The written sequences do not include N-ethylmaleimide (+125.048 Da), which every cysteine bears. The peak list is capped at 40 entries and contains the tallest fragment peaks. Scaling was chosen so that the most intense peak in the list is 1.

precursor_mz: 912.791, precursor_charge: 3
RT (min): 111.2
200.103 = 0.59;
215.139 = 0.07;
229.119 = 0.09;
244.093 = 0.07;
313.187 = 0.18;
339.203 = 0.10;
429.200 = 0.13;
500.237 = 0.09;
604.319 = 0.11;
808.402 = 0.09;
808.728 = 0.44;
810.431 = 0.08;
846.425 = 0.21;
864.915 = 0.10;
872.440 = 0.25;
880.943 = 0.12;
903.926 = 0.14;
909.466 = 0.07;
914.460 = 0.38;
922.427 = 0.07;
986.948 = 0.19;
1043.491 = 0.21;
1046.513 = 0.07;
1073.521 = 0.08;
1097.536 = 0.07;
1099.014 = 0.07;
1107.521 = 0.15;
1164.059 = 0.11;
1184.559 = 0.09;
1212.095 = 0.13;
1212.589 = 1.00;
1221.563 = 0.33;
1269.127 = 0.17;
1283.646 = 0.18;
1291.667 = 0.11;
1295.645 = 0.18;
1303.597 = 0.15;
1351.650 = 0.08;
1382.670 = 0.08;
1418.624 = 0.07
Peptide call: AQLPLQIEDASRPEN(deam)ADDAEGLNIR
Chance of being right: 80%
Fragment assignments: b2 at 200.10 | b3 at 313.19 | int. QLP at 339.20 | int. IEDA at 429.20 | y22³⁺ at 808.73 | y23³⁺ at 846.43 | y16²⁺ at 864.92 | y17²⁺ at 922.43 | y18²⁺ at 986.95 | y19²⁺ at 1043.49 | y10 at 1073.52 | y20-NH3²⁺ at 1099.01 | y20²⁺ at 1107.52 | y21²⁺ at 1164.06 | y22²⁺ at 1212.59 | y23²⁺ at 1269.13

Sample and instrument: The origin of the sample is Drosophila melanogaster. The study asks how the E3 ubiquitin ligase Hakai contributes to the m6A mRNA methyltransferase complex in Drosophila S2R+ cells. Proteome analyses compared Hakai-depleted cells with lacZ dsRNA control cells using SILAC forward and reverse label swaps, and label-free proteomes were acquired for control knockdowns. Proteins were subjected to digestion with trypsin. Instrument: Q Exactive Plus, HCD.